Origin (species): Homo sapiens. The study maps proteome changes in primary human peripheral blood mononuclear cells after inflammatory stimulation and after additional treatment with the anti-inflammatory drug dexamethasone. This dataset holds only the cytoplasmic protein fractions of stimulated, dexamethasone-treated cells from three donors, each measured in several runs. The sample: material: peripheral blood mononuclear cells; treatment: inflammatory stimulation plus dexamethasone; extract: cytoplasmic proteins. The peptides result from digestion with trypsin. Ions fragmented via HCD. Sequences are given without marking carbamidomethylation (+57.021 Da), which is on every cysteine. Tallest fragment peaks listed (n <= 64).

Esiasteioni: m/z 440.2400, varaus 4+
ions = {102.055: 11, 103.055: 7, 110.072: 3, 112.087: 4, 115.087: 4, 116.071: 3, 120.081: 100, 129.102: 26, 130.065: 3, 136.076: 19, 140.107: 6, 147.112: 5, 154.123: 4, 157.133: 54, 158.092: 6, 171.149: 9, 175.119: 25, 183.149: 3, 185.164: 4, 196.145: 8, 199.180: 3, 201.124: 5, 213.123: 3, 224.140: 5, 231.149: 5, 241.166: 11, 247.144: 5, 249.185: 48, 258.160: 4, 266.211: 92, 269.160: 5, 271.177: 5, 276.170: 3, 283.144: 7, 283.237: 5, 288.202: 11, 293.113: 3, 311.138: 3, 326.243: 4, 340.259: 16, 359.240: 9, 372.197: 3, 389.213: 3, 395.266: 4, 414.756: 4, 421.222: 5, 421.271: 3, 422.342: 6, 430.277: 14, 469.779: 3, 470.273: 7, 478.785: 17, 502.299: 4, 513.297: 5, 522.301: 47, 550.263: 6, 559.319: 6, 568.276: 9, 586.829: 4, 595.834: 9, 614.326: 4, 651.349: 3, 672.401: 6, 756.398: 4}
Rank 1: KFYEFSQRLEAALR 99%
Modified residues: none
Elemental formula: C81H124N22O22
Matched intensity: 49%
Bonds covered: 11 of 13
Protein match: CYFIP-related Rac1 interactor B (CYRIB, Q9NUQ9)
Location: 92-105
Species: Homo sapiens
Neutral mass: 1756.931 Da
Order taken from the database: K1-F2, Y3-E4
Fragment ions:
102.055	imm(E)
112.087	imm(R-NH3)
120.081	imm(F)
136.076	imm(Y)
158.092	y1-NH3
175.119	y1
258.160	b2-H2O
271.177	y2-NH3
276.170	b2
283.144	int. FY-CO
288.202	y2
293.113	int. YE
311.138	int. FY
359.240	y3
372.197	int. SQR
414.756	y7(2+)
421.222	b3-H2O
430.277	y4
469.779	y8-H2O(2+)
470.273	y8-NH3(2+)
478.785	y8(2+)
513.297	y9-H2O(2+)
522.301	y9(2+)
550.263	b4-H2O
559.319	y5
568.276	b4
586.829	y10-H2O(2+)
595.834	y10(2+)
651.349	y11-H2O(2+)
672.401	y6